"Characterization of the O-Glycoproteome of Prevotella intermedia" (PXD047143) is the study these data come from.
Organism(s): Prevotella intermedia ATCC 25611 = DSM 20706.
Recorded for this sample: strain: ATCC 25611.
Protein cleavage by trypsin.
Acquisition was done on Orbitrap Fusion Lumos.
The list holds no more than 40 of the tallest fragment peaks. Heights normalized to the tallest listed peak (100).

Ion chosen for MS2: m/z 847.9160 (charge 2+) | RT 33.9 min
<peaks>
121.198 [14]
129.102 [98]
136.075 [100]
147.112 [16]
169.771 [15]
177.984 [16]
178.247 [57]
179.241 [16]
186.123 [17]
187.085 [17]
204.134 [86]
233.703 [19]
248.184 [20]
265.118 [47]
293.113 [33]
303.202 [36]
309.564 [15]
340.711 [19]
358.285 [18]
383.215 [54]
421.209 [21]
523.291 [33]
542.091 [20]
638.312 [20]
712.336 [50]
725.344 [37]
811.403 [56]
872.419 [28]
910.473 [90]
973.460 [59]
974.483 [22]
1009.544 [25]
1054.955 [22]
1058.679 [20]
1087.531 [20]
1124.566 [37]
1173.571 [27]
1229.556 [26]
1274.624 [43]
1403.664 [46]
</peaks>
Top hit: KYETSITFSDGYVGK
Confidence: 0.99
Not ruled out: none
Modified residues: none | Molecular formula: C77H115N17O26 | Mass error: -1.5 ppm | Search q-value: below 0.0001 | Order taken from the database: K1-Y2, S5-I6
Fragment annotation:
* 136.075 = imm Y
* 129.102 = y1-18
* 204.134 = y2
* 973.460 = y9
* 265.118 = int(YE-28)
* 1403.664 = y13
* 1274.624 = y12
* 725.344 = y7
* 303.202 = y3
* 523.291 = y5
* 293.113 = int(YE)
* 872.419 = y8
* 1173.571 = y11
* 1229.556 = b11
* 421.209 = b3
* 638.312 = y6
* 186.123 = y2-18
* 147.112 = y1